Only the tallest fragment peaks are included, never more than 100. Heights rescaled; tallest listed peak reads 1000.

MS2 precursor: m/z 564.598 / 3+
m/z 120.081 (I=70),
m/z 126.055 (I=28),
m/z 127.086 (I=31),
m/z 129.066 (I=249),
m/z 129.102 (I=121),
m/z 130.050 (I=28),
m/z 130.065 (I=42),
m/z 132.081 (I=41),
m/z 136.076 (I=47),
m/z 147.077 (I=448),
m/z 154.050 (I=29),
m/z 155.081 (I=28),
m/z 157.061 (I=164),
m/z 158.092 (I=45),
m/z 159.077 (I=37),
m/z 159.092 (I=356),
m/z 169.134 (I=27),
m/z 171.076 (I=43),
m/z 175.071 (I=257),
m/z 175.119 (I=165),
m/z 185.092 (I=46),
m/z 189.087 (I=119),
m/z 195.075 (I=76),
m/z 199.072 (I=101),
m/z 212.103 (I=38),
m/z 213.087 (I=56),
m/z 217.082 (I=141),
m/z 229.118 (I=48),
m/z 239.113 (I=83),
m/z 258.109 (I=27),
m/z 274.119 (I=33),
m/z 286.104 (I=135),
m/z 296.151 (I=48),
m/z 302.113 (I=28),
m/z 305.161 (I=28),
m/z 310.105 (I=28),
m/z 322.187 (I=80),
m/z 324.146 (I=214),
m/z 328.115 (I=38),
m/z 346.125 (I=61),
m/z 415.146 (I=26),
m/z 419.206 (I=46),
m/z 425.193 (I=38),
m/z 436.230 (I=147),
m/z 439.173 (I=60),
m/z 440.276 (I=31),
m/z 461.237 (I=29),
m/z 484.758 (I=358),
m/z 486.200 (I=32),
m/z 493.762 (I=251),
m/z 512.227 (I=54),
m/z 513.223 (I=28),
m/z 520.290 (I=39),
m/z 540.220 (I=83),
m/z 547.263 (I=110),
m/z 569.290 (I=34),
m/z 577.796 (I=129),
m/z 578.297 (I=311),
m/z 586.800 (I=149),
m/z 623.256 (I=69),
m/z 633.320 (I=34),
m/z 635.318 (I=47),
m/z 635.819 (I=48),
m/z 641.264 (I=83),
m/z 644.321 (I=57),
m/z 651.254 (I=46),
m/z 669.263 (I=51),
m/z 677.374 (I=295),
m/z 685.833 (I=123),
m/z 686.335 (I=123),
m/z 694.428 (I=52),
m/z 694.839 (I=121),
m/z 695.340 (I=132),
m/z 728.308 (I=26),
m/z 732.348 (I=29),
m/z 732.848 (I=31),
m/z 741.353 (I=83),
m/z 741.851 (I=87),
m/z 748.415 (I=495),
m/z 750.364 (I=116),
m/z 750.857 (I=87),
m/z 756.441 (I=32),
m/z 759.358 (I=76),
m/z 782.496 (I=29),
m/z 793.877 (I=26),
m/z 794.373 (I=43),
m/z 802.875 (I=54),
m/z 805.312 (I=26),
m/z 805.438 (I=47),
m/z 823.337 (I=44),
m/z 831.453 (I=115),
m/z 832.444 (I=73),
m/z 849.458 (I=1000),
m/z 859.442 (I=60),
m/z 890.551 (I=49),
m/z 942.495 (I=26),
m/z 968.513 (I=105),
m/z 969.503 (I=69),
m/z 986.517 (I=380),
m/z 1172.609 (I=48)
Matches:
* SSETDWHTAIQNFR [99%]
Elemental formula: C73H106N22O25
Calculated mass: 1690.7699 Da
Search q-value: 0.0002
Measured neutral mass: 1690.772 Da
Residues whose order the peaks leave open: I10-Q11
Identified fragments: 849.458 = y7, 748.415 = y6, 147.077 = a2, 986.517 = y8, 484.758 = y8-H2O²⁺, 159.092 = immonium W, 677.374 = y5, 175.071 = b2, 493.762 = y8²⁺, 324.146 = WH internal, 175.119 = y1, 157.061 = b2-H2O, 586.800 = y9²⁺, 436.230 = y3, 217.082 = SE internal, 286.104 = b3-H2O, 695.340 = y11²⁺+i, 577.796 = y9-H2O²⁺, 686.335 = y11-NH3²⁺, 685.833 = y11-H2O²⁺, 694.839 = y11²⁺, 189.087 = SE-CO internal, 750.364 = y12-H2O²⁺, 831.453 = y7-H2O, 547.263 = y4-NH3, 968.513 = y8-H2O, 199.072 = SE-H2O internal, 750.857 = y12-NH3²⁺, 239.113 = HT internal, 540.220 = TDWH internal, 322.187 = y2, 759.358 = y12²⁺, 120.081 = immonium F, 346.125 = ETD internal, 439.173 = DWH internal, 644.321 = y10²⁺, 802.875 = y13²⁺, 296.151 = WH-CO internal, 635.819 = y10-H2O²⁺+i, 1172.609 = y9, 635.318 = y10-H2O²⁺, 419.206 = y3-NH3, 158.092 = y1-NH3, 794.373 = y13-NH3²⁺, 425.193 = WHT internal, 328.115 = ETD-H2O internal, 274.119 = DW-CO internal, 302.113 = DW internal, 305.161 = y2-NH3, 793.877 = y13-H2O²⁺

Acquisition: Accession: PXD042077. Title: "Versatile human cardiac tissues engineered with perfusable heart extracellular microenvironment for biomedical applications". Source organism: Sus scrofa domesticus. The sample: material: decellularized heart extracellular matrix hydrogel. Cleavage enzyme: trypsin. The mass spectrometer used was Q Exactive HF, with HCD as the fragmentation method.